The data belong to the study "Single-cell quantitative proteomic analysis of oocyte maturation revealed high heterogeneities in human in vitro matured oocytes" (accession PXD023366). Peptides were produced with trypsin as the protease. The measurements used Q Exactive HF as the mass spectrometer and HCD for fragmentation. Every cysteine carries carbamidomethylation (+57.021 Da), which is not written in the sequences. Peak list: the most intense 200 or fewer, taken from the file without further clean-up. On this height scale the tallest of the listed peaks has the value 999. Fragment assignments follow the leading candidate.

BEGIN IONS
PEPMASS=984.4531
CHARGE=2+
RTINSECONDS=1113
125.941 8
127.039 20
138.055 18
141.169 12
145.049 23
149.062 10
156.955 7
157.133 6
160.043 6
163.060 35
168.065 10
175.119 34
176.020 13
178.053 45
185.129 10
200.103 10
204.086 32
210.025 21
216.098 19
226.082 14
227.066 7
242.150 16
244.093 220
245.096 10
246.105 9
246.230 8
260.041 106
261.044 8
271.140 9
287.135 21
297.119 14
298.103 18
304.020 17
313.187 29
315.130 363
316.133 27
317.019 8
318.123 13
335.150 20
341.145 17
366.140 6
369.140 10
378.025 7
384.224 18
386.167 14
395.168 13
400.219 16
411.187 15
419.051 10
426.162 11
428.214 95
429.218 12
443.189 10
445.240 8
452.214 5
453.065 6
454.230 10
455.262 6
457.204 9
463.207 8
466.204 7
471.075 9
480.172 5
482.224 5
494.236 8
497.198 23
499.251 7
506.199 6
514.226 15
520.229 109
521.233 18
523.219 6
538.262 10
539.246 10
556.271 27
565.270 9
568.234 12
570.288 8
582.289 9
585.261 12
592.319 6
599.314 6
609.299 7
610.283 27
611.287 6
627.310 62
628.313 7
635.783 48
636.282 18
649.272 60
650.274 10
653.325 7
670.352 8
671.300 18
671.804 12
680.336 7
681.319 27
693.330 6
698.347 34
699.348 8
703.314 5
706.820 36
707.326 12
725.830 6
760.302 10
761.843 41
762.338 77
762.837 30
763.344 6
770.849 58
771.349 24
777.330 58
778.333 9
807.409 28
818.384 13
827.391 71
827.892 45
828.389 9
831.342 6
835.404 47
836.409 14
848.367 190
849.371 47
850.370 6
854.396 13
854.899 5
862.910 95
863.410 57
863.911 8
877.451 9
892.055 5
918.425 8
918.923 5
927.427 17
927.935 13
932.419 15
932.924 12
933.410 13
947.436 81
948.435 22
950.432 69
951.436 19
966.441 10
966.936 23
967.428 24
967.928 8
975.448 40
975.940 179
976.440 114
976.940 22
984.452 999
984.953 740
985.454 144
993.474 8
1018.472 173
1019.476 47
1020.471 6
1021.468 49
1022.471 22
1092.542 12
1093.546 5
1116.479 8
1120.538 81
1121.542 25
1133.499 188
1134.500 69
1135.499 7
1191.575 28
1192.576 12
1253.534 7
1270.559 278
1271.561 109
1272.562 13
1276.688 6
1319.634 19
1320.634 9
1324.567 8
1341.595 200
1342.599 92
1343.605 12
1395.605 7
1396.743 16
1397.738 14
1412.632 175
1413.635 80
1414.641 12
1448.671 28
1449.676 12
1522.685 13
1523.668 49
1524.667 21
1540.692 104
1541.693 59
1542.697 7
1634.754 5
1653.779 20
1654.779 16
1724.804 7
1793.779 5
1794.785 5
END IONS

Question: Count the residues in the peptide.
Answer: 18 residues.

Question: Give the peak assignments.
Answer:
y(1) +R 175.119
y(2) +C 335.150
y(3) +Q 463.207
y(4) +G 520.229
y(5) +E 649.272
y(6) +Q 777.330
y(7) +A 848.367
y(8) +V 947.436
y(9) +A 1018.472
y(10) +D 1133.499
y(11) +H 1270.559
y(11)²⁺ 635.783
y(12) +A 1341.595
y(12)²⁺ 671.300
y(13) +A 1412.632
y(13)²⁺ 706.820
y(14) +Q 1540.692
y(14)²⁺ 770.849
y(15) +I 1653.779
y(15)²⁺ 827.391
y(16) +A 1724.804
y(16)²⁺ 862.910
y(17)²⁺ +E 927.427
b(2) +NE 244.093
b(3) +A 315.130
b(4) +I 428.214
b(5) +Q 556.271
b(6) +A 627.310
b(7) +A 698.347
b(8) +H 835.404
b(9) +D 950.432
b(10) +A 1021.468
b(11) +V 1120.538
b(12) +A 1191.575
b(13) +Q 1319.634
b(14) +E 1448.671
b(17) +GQC 1793.779
y(2)-NH3 318.123
y(6)-NH3 760.302
y(7)-NH3 831.342
y(10)-NH3 1116.479
y(11)-NH3 1253.534
y(12)-NH3 1324.567
y(13)-NH3 1395.605
y(14)-H2O 1522.685
y(14)-NH3 1523.668
y(14)-H2O²⁺ 761.843
y(14)-NH3²⁺ 762.338
y(16)-NH3²⁺ 854.396
y(17)-H2O²⁺ 918.425
b(2)-H2O 226.082
b(2)-NH3 227.066
b(3)-H2O 297.119
b(3)-NH3 298.103
b(4)-NH3 411.187
b(5)-H2O 538.262
b(5)-NH3 539.246
b(6)-H2O 609.299
b(6)-NH3 610.283
b(7)-H2O 680.336
b(7)-NH3 681.319
b(8)-NH3 818.384
b(9)-H2O 932.419
b(9)-NH3 933.410
a(2) 216.098
a(3) 287.135
a(4) 400.219
a(6) 599.314
a(7) 670.352
a(8) 807.409
a(10) 993.474
a(11) 1092.542
precursor-H2O²⁺ 975.448
precursor-NH3²⁺ 975.940
precursor²⁺ 984.452
internal AI-CO 157.133
internal AI 185.129
internal QA 200.103
internal IQ 242.150
internal QAA 271.140
internal AIQ 313.187
internal AIQA 384.224
internal AQEG 386.167
internal AAHD 395.168
internal QEGQ 443.189
b(2) isotope 245.096
b(3) isotope 316.133
b(4) isotope 429.218
y(4) isotope 521.233
b(6)-NH3 isotope 611.287
b(6) isotope 628.313
y(11)²⁺ isotope 636.282
y(5) isotope 650.274
y(12)²⁺ isotope 671.804
b(7) isotope 699.348
y(13)²⁺ isotope 707.326
y(14)-NH3²⁺ isotope 762.837
y(14)-NH3²⁺ 2nd isotope 763.344
y(14)²⁺ isotope 771.349
y(6) isotope 778.333
y(15)²⁺ isotope 827.892
y(15)²⁺ 2nd isotope 828.389
b(8) isotope 836.409
y(7) isotope 849.371
y(7) 2nd isotope 850.370
y(16)-NH3²⁺ isotope 854.899
y(16)²⁺ isotope 863.410
y(16)²⁺ 2nd isotope 863.911
y(17)-H2O²⁺ isotope 918.923
y(17)²⁺ isotope 927.935
y(8) isotope 948.435
b(9) isotope 951.436
precursor-NH3²⁺ isotope 976.440
precursor-NH3²⁺ 2nd isotope 976.940
precursor²⁺ isotope 984.953
precursor²⁺ 2nd isotope 985.454
y(9) isotope 1019.476
y(9) 2nd isotope 1020.471
b(10) isotope 1022.471
a(11) isotope 1093.546
b(11) isotope 1121.542
y(10) isotope 1134.500
y(10) 2nd isotope 1135.499
b(12) isotope 1192.576
y(11) isotope 1271.561
y(11) 2nd isotope 1272.562
b(13) isotope 1320.634
y(12) isotope 1342.599
y(12) 2nd isotope 1343.605
y(13) isotope 1413.635
y(13) 2nd isotope 1414.641
b(14) isotope 1449.676
y(14)-NH3 isotope 1524.667
y(14) isotope 1541.693
y(14) 2nd isotope 1542.697
y(15) isotope 1654.779
b(17) isotope 1794.785

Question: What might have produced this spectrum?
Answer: NEAIQAAHDAVAQEGQCR
Certainty: 0.99
Runners-up: none in contention

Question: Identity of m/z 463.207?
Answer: The identity of the m/z 463.207 peak is y(3): the last 3 residues (QCR), charge 1+.

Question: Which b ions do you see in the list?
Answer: b2, b3, b4, b5, b6, b7, b8, b9, b10, b11, b12, b13, b14 and b17.

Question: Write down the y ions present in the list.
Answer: y1, y2, y3, y4, y5, y6, y7, y8, y9, y10, y11, y12, y13, y14, y15, y16 and y17.

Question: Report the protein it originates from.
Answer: Ubiquitin carboxyl-terminal hydrolase isozyme L1 (UCHL1, P09936), residues 136 to 153.